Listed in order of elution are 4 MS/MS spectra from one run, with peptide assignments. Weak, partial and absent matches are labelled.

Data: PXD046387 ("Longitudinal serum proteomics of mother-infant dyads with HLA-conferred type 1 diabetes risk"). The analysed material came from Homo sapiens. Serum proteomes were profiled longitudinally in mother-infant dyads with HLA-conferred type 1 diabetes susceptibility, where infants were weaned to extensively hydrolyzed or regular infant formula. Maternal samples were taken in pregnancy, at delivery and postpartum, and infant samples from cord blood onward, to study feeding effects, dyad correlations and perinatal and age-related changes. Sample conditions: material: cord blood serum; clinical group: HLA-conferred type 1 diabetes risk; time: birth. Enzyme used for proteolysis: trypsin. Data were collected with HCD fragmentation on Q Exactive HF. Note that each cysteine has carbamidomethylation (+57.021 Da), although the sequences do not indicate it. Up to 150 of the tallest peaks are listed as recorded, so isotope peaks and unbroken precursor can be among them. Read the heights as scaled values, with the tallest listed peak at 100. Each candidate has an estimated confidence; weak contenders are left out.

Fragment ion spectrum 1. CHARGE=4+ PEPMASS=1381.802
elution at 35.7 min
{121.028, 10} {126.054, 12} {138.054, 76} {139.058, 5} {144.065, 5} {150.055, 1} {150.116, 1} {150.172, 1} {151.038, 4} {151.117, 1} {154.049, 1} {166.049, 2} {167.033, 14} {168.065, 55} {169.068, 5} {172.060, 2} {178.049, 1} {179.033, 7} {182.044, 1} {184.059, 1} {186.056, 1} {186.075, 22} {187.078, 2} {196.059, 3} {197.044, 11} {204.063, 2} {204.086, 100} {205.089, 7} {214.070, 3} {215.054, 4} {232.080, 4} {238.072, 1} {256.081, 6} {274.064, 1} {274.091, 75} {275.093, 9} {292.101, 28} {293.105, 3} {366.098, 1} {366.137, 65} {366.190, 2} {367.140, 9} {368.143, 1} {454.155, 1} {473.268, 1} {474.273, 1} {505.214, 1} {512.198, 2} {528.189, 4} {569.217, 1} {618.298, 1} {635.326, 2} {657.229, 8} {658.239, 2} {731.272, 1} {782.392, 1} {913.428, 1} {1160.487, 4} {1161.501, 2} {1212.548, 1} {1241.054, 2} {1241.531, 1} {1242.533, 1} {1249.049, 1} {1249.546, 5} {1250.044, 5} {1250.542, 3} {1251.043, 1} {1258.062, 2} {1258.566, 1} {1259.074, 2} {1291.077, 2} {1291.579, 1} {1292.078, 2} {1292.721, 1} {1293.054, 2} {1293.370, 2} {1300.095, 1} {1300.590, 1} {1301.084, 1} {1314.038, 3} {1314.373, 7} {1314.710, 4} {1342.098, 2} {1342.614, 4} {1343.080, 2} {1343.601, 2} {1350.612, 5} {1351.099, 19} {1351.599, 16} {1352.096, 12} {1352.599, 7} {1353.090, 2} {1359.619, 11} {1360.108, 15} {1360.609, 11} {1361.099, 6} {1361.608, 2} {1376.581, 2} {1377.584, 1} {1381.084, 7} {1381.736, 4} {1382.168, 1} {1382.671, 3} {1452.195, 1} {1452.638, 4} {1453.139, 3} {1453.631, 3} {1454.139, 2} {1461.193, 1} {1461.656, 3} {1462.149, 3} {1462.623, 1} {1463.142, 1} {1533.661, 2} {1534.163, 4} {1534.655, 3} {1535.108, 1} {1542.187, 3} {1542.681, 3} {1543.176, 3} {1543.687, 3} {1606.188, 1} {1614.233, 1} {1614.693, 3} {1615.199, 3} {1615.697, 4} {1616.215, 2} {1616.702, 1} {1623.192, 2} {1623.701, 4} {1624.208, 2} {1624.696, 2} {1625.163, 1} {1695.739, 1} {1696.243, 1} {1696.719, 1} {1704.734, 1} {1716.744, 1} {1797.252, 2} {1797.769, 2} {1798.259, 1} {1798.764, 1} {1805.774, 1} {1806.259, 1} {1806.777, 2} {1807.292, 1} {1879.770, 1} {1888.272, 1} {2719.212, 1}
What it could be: no confident match

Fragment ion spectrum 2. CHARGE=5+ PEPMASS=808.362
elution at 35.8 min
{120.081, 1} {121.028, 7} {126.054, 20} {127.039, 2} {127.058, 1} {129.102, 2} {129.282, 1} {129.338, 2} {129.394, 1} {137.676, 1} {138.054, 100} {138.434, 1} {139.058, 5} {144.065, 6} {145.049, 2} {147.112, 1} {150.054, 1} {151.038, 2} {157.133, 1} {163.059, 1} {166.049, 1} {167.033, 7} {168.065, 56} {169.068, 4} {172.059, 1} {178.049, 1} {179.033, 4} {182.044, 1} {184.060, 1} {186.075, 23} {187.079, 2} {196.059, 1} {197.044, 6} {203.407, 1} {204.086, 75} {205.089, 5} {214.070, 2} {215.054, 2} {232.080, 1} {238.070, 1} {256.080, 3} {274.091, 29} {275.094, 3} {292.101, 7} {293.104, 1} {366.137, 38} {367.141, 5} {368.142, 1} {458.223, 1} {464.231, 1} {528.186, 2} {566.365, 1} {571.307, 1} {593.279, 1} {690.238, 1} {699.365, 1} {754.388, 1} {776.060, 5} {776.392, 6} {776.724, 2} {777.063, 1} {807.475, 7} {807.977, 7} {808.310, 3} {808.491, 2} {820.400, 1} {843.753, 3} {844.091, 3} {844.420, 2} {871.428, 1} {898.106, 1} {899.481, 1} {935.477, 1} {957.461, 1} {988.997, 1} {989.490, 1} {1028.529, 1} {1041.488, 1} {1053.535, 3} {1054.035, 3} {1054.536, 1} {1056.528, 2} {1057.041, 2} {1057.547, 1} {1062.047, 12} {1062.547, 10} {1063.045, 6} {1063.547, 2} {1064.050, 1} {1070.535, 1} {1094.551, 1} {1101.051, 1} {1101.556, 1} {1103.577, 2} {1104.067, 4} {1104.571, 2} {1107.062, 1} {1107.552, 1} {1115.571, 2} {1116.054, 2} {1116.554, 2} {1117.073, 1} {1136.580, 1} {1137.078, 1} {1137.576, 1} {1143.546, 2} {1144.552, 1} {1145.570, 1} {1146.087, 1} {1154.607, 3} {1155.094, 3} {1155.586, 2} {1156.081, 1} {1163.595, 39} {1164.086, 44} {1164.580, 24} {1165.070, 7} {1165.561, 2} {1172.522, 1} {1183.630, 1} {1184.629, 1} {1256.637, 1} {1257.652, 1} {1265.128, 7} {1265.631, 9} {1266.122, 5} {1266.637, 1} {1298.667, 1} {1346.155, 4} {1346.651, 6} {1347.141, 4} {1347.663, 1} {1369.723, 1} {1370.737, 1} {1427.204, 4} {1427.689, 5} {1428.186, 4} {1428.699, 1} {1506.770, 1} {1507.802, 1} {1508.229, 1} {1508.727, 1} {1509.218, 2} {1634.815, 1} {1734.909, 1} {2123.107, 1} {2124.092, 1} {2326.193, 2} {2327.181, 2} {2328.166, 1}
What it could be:
#1 VDKDLQSLEDILHQVEN[Glycan:HexNAc4Hex5NeuAc1]K with an M+1 precursor [90%]
Labelled peaks: b4 (458.223); b5 +L (571.307); b6 +Q (699.365); b8 +SL (899.481); b10 +ED (1143.546); b11 +I (1256.637); b12 +L (1369.723); y1-H2O (129.102); ox HexNAc fragment (138.054); ox HexNAc fragment (144.065); ox HexNAc-2H2O (168.065); ox HexNAc-H2O (186.075); ox HexNAc (204.086); ox NeuAc-H2O (274.091); ox NeuAc (292.101); ox HexHexNAc (366.137); ox Hex2HexNAc (528.186); Y1^3+ (776.060); Y2^3+ (843.753); Y0^2+ (1062.047); Y1^2+ (1163.595); Y2^2+ (1265.128); Y3^2+ (1346.155); Y0 (2123.107); ox HexNAc fragment M+1 (139.058); ox HexNAc-2H2O M+1 (169.068); ox HexNAc-H2O M+1 (187.079); ox HexNAc M+1 (205.089); ox NeuAc-H2O M+1 (275.094); ox NeuAc M+1 (293.104); ox HexHexNAc M+1 (367.141); ox HexHexNAc M+2 (368.142); Y1^3+ M+1 (776.392); Y1^3+ M+2 (776.724); Y1^3+ M+3 (777.063); Y2^3+ M+1 (844.091); Y2^3+ M+2 (844.420); Y0^2+ M+1 (1062.547); Y0^2+ M+2 (1063.045); Y0^2+ M+3 (1063.547); b10 M+1 (1144.552); Y2^2+ M+1 (1265.631); Y2^2+ M+2 (1266.122); Y3^2+ M+1 (1346.651); b12 M+1 (1370.737)

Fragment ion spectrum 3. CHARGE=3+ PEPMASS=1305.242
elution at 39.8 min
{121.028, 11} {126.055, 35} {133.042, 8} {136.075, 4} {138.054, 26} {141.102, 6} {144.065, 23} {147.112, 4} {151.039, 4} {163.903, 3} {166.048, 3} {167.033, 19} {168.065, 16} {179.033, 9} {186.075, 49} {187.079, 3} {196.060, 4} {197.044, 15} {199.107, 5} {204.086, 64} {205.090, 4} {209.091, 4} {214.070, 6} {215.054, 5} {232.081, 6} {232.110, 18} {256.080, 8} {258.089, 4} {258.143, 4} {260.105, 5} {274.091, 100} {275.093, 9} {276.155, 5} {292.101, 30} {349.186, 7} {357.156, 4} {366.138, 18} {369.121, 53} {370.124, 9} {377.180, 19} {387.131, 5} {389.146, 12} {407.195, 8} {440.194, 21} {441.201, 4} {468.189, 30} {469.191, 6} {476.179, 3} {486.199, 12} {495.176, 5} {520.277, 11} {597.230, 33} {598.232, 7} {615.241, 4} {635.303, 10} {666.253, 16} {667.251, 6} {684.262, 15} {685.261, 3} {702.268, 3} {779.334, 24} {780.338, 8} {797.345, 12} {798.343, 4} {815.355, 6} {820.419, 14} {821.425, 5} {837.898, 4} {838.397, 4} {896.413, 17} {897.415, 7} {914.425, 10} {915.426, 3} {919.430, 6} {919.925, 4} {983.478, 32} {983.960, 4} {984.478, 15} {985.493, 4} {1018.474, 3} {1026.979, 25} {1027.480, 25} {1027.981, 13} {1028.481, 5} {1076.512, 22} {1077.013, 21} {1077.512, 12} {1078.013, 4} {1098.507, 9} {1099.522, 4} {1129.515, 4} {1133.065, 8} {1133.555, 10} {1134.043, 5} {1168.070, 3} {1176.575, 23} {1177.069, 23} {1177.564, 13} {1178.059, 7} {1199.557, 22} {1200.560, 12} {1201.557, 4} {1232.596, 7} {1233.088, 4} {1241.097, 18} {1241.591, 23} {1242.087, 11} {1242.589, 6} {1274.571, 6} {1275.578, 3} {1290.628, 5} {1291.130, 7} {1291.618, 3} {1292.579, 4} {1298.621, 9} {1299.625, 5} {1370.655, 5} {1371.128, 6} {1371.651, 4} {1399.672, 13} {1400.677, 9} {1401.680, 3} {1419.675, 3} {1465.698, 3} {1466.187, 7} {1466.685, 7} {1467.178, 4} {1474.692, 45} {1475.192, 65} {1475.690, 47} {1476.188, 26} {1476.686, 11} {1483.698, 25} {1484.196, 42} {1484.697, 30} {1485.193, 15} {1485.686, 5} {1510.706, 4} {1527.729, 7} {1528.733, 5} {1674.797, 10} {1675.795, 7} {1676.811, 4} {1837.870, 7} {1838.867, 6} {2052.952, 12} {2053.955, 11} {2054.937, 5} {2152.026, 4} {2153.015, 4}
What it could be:
#1 EPCVESLVSQYFQTVTDYGKDLMEK, carrying O-linked sugar of composition HexNAc1Hex1NeuAc2 (+947.323 Da) at an undetermined site [90%]
Labelled peaks: y1 +K (147.112); y2 +E (276.155); y3 +M (407.195); y4 +L (520.277); y5 +D (635.303); y7 +GK (820.419); y8 +Y (983.478); y9 +D (1098.507); y10 +T (1199.557); y11 +V (1298.621); y12 +T (1399.672); y13 +Q (1527.729); y14 +F (1674.797); y14^2+ (837.898); y15 +Y (1837.870); y15^2+ (919.430); y17 +SQ (2052.952); y17^2+ (1026.979); y18 +V (2152.026); y18^2+ (1076.512); y19^2+ +L (1133.065); y20^2+ +S (1176.575); y21^2+ +E (1241.097); y22^2+ +V (1290.628); y23^2+ +C (1370.655); b3 +EPC (387.131); b4 +V (486.199); b5 +E (615.241); b6 +S (702.268); b7 +L (815.355); b8 +V (914.425); b10 +SQ (1129.515); b11 +Y (1292.579); y2-H2O (258.143); y13-NH3 (1510.706); y17-NH3^2+ (1018.474); y20-NH3^2+ (1168.070); b2-H2O (209.091); b3-H2O (369.121); b4-H2O (468.189); b5-H2O (597.230); b6-H2O (684.262); b7-H2O (797.345); b8-H2O (896.413); b11-H2O (1274.571); a2 (199.107); ox HexNAc fragment (138.054); ox HexNAc fragment (144.065); ox HexNAc-2H2O (168.065); ox HexNAc-H2O (186.075); ox HexNAc (204.086); ox NeuAc-H2O (274.091); ox NeuAc (292.101); ox HexHexNAc (366.138); Y0^2+ (1483.698); internal-CV-CO (232.110); internal-PC (258.089); internal-CV (260.105); internal-YGK (349.186); internal-PCV (357.156); internal-FQT (377.180); internal-CVE (389.146); internal-CVES (476.179); imm(C(cam)) (133.042); imm(Y) (136.075); ox HexNAc-H2O M+1 (187.079); ox HexNAc M+1 (205.090); ox NeuAc-H2O M+1 (275.093); b3-H2O M+1 (370.124); b4-H2O M+1 (469.191); b5-H2O M+1 (598.232); b6-H2O M+1 (685.261); b7-H2O M+1 (798.343); y7 M+1 (821.425); y14^2+ M+1 (838.397); b8-H2O M+1 (897.415); b8 M+1 (915.426); y15^2+ M+1 (919.925); y8 M+1 (984.478); y17^2+ M+1 (1027.480); y17^2+ M+2 (1027.981); y17^2+ M+3 (1028.481); y18^2+ M+1 (1077.013); y18^2+ M+2 (1077.512); y18^2+ M+3 (1078.013); y20^2+ M+1 (1177.069); y20^2+ M+2 (1177.564); y20^2+ M+3 (1178.059); y10 M+1 (1200.560); y10 M+2 (1201.557); y21^2+ M+1 (1241.591); y21^2+ M+2 (1242.087); y21^2+ M+3 (1242.589); b11-H2O M+1 (1275.578); y22^2+ M+1 (1291.130); y11 M+1 (1299.625); y12 M+1 (1400.677); y12 M+2 (1401.680); Y0^2+ M+1 (1484.196); Y0^2+ M+2 (1484.697); Y0^2+ M+3 (1485.193); y13 M+1 (1528.733); y14 M+1 (1675.795); y14 M+2 (1676.811); y15 M+1 (1838.867); y17 M+1 (2053.955); y18 M+1 (2153.015)

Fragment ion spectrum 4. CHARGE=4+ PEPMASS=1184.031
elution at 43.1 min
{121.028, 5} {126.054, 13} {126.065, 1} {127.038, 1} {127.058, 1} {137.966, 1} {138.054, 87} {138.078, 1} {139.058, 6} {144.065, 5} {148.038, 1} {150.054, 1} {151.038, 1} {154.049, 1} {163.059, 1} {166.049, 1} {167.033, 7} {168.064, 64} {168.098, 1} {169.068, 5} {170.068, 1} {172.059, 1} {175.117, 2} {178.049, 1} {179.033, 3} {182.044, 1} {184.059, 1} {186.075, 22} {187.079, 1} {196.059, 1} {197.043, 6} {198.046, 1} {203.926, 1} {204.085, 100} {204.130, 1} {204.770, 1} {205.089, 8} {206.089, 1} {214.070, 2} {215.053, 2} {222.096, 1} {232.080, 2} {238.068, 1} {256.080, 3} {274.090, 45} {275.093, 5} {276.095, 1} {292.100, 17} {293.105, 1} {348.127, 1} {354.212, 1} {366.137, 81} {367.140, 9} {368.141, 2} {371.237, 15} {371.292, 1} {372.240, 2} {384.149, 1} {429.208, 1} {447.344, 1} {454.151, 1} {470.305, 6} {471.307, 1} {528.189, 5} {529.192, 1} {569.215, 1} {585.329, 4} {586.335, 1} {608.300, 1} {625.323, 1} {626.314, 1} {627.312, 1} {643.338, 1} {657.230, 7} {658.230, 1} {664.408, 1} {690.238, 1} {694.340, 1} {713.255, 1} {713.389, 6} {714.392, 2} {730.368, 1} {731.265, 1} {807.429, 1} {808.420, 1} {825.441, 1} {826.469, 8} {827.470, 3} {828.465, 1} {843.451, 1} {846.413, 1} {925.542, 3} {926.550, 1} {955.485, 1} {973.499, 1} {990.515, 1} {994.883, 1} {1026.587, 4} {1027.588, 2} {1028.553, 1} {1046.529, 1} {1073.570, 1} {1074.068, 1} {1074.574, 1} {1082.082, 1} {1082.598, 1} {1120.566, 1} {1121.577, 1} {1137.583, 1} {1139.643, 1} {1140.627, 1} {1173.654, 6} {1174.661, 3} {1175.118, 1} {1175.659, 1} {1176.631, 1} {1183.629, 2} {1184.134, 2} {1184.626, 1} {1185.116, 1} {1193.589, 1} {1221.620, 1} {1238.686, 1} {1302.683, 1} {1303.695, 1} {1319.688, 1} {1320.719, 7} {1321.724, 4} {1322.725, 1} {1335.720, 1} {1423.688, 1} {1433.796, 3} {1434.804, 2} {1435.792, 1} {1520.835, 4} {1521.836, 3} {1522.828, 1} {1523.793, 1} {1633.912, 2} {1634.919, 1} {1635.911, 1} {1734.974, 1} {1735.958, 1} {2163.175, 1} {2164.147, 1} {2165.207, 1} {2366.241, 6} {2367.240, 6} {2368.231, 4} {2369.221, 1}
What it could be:
#1 VSN[Glycan:HexNAc5Hex6NeuAc2]QTLSLFFTVLQDVPVR [90%]
Labelled peaks: y1 +R (175.117); y3 +PV (371.237); y4 +V (470.305); y5 +D (585.329); y6 +Q (713.389); y7 +L (826.469); y8 +V (925.542); y9 +T (1026.587); y10 +F (1173.654); y11 +F (1320.719); y12 +L (1433.796); y13 +S (1520.835); y14 +L (1633.912); y15 +T (1734.974); b4 (429.208); b6 +TL (643.338); b9-NH3 (973.499); ox HexNAc fragment (138.054); ox HexNAc fragment (144.065); ox HexNAc-2H2O (168.064); ox HexNAc-H2O (186.075); ox HexNAc (204.085); ox NeuAc-H2O (274.090); ox NeuAc (292.100); ox HexHexNAc (366.137); ox Hex2HexNAc (528.189); ox HexHexNAcNeuAc (657.230); Y0 (2163.175); Y1 (2366.241); ox HexNAc fragment M+1 (139.058); ox HexNAc-2H2O M+1 (169.068); ox HexNAc-H2O M+1 (187.079); ox HexNAc M+1 (205.089); ox HexNAc M+2 (206.089); ox NeuAc-H2O M+1 (275.093); ox NeuAc-H2O M+2 (276.095); ox NeuAc M+1 (293.105); ox HexHexNAc M+1 (367.140); ox HexHexNAc M+2 (368.141); y3 M+1 (372.240); y4 M+1 (471.307); ox Hex2HexNAc M+1 (529.192); y5 M+1 (586.335); ox HexHexNAcNeuAc M+1 (658.230); y6 M+1 (714.392); y7 M+1 (827.470); y8 M+1 (926.550); y9 M+1 (1027.588); y10 M+1 (1174.661); y10 M+2 (1175.659); y11 M+1 (1321.724); y11 M+2 (1322.725); y12 M+1 (1434.804); y13 M+1 (1521.836); y13 M+2 (1522.828); y14 M+1 (1634.919); y14 M+2 (1635.911); Y1 M+1 (2367.240); Y1 M+2 (2368.231); Y1 M+3 (2369.221)